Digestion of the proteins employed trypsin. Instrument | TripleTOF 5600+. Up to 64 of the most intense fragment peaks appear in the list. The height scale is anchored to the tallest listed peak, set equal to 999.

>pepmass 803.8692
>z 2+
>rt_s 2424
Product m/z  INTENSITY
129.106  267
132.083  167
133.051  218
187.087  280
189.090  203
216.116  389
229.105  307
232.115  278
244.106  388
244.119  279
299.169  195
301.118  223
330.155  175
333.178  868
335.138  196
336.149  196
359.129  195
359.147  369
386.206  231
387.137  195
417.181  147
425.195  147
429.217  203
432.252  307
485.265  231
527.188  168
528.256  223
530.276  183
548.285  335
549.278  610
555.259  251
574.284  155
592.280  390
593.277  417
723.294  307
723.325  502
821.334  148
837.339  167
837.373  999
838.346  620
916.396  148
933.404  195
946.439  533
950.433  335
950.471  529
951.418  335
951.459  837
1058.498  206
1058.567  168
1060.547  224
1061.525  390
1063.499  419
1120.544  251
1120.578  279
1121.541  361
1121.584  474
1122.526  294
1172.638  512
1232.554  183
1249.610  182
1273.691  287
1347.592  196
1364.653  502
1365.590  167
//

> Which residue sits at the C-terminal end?
Lysine, i.e. K.

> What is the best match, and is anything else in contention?
GWDQGLLNMC(+57.02)VGEK (0.99)

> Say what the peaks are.
a2 216.116, b2 244.106, internal DQG 301.118, y3 333.178, b3 359.129, y4 432.252, b5-NH3 527.188, y5 592.280, y6 723.325, y7 837.373, y8-NH3 933.404, y8 950.433, y10 1120.544